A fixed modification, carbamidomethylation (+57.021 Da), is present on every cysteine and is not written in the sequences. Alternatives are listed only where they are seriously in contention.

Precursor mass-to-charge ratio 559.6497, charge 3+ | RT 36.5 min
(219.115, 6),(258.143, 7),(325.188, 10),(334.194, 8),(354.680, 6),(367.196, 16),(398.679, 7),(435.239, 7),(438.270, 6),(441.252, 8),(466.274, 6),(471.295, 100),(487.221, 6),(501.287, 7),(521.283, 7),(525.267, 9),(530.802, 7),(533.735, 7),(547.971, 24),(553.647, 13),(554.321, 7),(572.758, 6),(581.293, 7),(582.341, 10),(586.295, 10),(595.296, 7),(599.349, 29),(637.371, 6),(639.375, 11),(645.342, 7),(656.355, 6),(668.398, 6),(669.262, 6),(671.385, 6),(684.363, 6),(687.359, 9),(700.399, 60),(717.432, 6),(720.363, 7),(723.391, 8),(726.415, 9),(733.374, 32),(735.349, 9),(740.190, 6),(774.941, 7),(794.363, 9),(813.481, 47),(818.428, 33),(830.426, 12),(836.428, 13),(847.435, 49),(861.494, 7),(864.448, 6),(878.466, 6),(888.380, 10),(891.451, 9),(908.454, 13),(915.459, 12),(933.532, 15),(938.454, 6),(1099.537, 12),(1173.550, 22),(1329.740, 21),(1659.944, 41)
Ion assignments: 258.14 = internal-KE, 325.19 = internal-PQV, 471.30 = y4, 553.65 = p-H2O³⁺, 586.30 = b5-H2O, 599.35 = y5, 700.40 = y6, 733.37 = b6-H2O, 774.94 = y13²⁺, 813.48 = y7, 847.44 = b7-NH3, 864.45 = b7
Proposed sequence: QAFKEFLITQPQVK [good]
PTMs: none
Monoisotopic mass: 1675.9297 Da
Bond coverage: 5 of 13
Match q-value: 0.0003
Species: Flavobacterium johnsoniae

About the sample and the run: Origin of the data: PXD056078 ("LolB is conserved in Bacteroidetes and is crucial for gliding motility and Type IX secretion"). Organism: Flavobacterium johnsoniae. Proteins were proteolysed with trypsin. Instrument for these spectra: timsTOF Pro.